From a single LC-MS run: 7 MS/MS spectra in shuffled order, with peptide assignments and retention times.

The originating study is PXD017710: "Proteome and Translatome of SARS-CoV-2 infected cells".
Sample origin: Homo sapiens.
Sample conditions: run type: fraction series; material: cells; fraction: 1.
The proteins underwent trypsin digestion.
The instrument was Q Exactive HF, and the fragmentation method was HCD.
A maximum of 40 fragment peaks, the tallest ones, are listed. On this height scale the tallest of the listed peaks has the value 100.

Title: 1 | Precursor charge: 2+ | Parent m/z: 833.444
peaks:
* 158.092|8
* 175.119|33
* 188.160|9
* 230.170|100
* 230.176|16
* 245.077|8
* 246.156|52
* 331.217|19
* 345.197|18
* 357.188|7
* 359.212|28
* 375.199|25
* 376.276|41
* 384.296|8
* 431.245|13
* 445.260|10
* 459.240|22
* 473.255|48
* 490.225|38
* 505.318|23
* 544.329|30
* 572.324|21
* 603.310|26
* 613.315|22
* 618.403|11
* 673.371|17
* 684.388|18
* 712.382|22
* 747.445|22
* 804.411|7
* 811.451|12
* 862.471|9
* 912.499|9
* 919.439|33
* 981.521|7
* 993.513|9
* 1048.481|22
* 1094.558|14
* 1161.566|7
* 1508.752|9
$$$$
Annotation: y1 at 376.276, y2 at 505.318, y3 at 618.403, y4 at 747.445, y5 at 862.471, y6 at 993.513, y7 at 1094.558, b1 at 359.212, b2 at 473.255, b3 at 572.324, b4 at 673.371, b5 at 804.411, b6 at 919.439, b7 at 1048.481, b8 at 1161.566, a1 at 331.217, a2 at 445.260, a3 at 544.329, DE internal at 245.077, intact tag at 230.170
Sequences that fit:
1. [TMT6plex]-ENVTMDEIEK[TMT6plex] 99%
Elution time: 61.8 minutes

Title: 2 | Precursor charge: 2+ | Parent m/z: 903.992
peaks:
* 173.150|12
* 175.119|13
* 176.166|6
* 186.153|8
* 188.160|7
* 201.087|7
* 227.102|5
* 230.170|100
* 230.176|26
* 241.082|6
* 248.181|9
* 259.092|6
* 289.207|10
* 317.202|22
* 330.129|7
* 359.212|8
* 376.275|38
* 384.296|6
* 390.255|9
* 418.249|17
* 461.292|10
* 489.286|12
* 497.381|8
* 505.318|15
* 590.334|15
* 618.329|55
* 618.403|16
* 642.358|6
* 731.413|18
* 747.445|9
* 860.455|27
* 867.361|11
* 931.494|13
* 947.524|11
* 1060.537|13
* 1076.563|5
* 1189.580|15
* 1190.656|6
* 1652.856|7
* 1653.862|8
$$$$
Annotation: y1 at 376.275, y2 at 505.318, y3 at 618.403, y4 at 747.445, y6 at 947.524, y7 at 1076.563, b1 at 317.202, b2 at 418.249, b3 at 489.286, b4 at 618.329, b5 at 731.413, b6 at 860.455, b7 at 931.494, b8 at 1060.537, b9 at 1189.580, a1 at 289.207, a2 at 390.255, a3 at 461.292, a4 at 590.334, AE internal at 201.087, EE-H2O internal at 241.082, EE internal at 259.092, EAE internal at 330.129, intact tag at 230.170
Sequences that fit:
1. [TMT6plex]-STAELEAEELEK[TMT6plex] 99%
Elution time: 68.0 minutes

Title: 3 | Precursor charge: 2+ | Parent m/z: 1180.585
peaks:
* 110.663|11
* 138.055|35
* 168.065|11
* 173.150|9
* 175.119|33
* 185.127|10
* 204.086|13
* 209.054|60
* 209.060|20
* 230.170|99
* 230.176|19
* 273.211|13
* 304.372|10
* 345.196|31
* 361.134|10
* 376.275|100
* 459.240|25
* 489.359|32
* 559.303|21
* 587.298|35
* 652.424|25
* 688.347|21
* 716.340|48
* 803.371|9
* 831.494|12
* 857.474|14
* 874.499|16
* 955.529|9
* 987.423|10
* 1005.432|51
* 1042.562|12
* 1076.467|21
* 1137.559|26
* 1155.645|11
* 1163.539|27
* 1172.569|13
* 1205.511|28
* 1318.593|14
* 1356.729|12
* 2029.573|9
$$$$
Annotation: y1 at 376.275, y2 at 489.359, y3 at 652.424, y6 at 955.529, y7 at 1042.562, y8 at 1155.645, b1 at 345.196, b2 at 459.240, b3 at 587.298, b4 at 716.340, b5 at 803.371, b7 at 1005.432, b8 at 1076.467, b9 at 1205.511, b10 at 1318.593, b7-H2O at 987.423, a3 at 559.303, a4 at 688.347, SSDA internal at 361.134, intact tag at 230.170
Sequences that fit:
1. [TMT6plex]-DNQESSDAELSSSEYIK[TMT6plex] 99%
Elution time: 59.9 minutes

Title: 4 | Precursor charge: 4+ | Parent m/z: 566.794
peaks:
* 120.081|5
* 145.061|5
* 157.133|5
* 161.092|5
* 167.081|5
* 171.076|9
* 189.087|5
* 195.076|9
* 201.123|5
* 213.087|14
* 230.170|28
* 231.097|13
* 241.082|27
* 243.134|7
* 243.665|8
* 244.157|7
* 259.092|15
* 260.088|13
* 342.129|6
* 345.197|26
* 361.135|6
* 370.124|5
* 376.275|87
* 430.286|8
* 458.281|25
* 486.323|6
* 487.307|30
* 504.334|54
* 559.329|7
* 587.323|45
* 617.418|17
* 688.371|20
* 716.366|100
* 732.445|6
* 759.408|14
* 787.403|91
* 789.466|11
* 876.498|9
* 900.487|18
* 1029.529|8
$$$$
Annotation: y1 at 376.275, y2 at 504.334, y3 at 617.418, y4 at 732.445, y5 at 789.466, y6 at 876.498, b1 at 345.197, b2 at 458.281, b3 at 587.323, b4 at 716.366, b5 at 787.403, b6 at 900.487, b7 at 1029.529, y2-H2O at 486.323, y2-NH3 at 487.307, y2-NH3++ at 244.157, a2 at 430.286, a3 at 559.329, a4 at 688.371, a5 at 759.408, SG internal at 145.061, TS-CO internal at 161.092, TS-H2O internal at 171.076, TS internal at 189.087, ET-H2O internal at 213.087, ET internal at 231.097, EE-H2O internal at 241.082, IE internal at 243.134, EE internal at 259.092, SGD internal at 260.088, TSGD internal at 361.135, intact tag at 230.170
Sequences that fit:
1. [TMT6plex]-DIEEAIEEETSGDLQK[TMT6plex] 99%
Elution time: 106.8 minutes

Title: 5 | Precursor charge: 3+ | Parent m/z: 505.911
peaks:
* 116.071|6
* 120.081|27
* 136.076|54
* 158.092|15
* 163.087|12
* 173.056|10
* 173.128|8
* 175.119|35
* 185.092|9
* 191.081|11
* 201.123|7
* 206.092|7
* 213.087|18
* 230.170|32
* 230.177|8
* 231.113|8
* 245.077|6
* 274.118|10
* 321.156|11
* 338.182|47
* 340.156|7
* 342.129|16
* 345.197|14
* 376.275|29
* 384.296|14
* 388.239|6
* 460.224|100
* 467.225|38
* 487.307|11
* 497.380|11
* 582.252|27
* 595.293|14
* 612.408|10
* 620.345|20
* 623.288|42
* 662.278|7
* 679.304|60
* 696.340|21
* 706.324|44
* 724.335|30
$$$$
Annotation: y1 at 175.119, y2 at 338.182, y3 at 467.225, y4 at 582.252, y5 at 679.304, y5++ at 340.156, b1 at 345.197, b2 at 460.224, b3 at 623.288, b4 at 724.335, y1-NH3 at 158.092, y2-NH3 at 321.156, y5-NH3 at 662.278, b4-H2O at 706.324, a3 at 595.293, a4 at 696.340, PD-CO internal at 185.092, PD internal at 213.087, DE internal at 245.077, PDE internal at 342.129, immonium Y at 136.076, intact tag at 230.170
Sequences that fit:
1. [TMT6plex]-DDYTIPDEYR 99%
Elution time: 55.7 minutes

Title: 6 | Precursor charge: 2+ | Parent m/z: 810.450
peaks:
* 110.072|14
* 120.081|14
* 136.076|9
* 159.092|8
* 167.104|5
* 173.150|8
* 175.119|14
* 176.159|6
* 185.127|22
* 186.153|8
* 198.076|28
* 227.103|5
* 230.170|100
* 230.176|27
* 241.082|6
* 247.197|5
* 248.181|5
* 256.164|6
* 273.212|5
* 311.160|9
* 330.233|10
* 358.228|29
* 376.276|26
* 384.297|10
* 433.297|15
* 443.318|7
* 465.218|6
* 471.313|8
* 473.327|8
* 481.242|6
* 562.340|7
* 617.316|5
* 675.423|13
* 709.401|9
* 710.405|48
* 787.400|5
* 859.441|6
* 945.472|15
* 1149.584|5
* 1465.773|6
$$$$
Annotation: y1 at 376.276, y2 at 433.297, y3 at 562.340, y4 at 675.423, y8 at 1149.584, b1 at 358.228, b2 at 471.313, b6 at 945.472, a1 at 330.233, a2 at 443.318, intact tag at 230.170
Sequences that fit:
1. [TMT6plex]-QITEEDLEGK[TMT6plex] 99%
Elution time: 58.0 minutes

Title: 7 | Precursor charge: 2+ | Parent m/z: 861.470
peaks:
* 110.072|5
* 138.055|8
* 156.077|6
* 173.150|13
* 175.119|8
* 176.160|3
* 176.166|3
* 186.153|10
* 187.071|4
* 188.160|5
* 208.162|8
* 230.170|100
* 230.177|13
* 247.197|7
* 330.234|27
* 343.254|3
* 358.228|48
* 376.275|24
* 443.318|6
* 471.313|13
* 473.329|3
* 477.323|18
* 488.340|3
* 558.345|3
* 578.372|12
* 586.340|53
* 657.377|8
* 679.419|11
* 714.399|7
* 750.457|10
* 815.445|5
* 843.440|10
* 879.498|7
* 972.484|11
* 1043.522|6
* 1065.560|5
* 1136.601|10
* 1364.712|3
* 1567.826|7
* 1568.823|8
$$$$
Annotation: y1 at 376.275, y2 at 477.323, y3 at 578.372, y4 at 679.419, y5 at 750.457, y6 at 879.498, y8 at 1065.560, y9 at 1136.601, y11 at 1364.712, b1 at 358.228, b2 at 471.313, b3 at 586.340, b4 at 657.377, b5 at 714.399, b6 at 843.440, b7 at 972.484, b8 at 1043.522, a1 at 330.234, a2 at 443.318, a3 at 558.345, a6 at 815.445, DA internal at 187.071, intact tag at 230.170
Sequences that fit:
1. [TMT6plex]-QLDAGEEATTTK[TMT6plex] 99%
Elution time: 38.2 minutes